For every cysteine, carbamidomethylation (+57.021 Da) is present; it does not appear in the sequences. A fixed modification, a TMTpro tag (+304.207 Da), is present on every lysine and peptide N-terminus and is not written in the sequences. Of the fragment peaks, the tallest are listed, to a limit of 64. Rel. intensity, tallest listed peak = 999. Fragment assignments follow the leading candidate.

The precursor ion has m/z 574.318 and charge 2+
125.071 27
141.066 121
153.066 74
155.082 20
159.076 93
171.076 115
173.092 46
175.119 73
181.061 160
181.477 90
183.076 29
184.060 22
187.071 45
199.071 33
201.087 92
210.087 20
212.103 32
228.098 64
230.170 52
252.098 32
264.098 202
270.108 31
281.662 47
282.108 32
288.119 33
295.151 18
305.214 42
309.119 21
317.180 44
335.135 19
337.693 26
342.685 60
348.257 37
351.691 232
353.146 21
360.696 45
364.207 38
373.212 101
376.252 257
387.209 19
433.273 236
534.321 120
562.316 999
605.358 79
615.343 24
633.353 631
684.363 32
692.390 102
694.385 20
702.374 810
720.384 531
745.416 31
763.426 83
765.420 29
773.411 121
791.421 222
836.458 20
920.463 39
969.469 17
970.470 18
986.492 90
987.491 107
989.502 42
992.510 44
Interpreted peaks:
175.119	y1
694.385	b3
765.420	b4
836.458	b5
295.151	y2-NH3
305.214	whole tag
Match: NFQAAHR - 90%
Modifications: only the fixed ones; Monoisotopic mass: 1146.6219 Da; Protein's organism: Mus musculus; Measured neutral mass: 1146.621 Da; Order taken from the database: N1-Q3

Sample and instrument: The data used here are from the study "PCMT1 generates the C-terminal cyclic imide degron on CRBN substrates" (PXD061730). Species listed for the study: Homo sapiens and Mus musculus. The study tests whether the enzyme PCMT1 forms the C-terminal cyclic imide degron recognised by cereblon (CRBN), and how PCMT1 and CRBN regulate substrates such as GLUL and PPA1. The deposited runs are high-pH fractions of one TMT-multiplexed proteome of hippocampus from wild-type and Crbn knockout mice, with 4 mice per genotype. Recorded for this sample: run type: fraction series; material: hippocampus; tmt channels: wild type and Crbn knockout mice (4 each); fraction: 10. The proteins underwent trypsin digestion. How were the spectra acquired? On Orbitrap Eclipse, using HCD.